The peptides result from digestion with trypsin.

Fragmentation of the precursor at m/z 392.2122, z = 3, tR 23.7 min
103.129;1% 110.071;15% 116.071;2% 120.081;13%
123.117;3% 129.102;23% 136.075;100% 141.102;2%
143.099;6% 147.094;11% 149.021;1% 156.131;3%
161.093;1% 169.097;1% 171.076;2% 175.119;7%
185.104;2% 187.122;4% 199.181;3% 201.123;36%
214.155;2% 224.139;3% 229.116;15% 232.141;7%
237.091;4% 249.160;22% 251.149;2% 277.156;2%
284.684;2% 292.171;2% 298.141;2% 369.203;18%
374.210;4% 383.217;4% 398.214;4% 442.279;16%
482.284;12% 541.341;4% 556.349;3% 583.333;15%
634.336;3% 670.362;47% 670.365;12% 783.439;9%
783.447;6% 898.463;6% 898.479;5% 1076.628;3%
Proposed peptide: YLDLSTLHGR (0.90); else YLDLSTIHGR (0.10)
Modifications: none; Order not shown by the fragments: Y1-L2
Peak annotations for the leading candidate:
175.119	y1
232.141	y2
369.203	y3
185.104	y3 2+
482.284	y4
583.333	y5
292.171	y5 2+
670.362	y6
783.447	y7
898.479	y8
277.156	b2
249.160	a2
201.123	internal LS
229.116	internal LD
251.149	internal LH
110.071	immonium H
136.075	immonium Y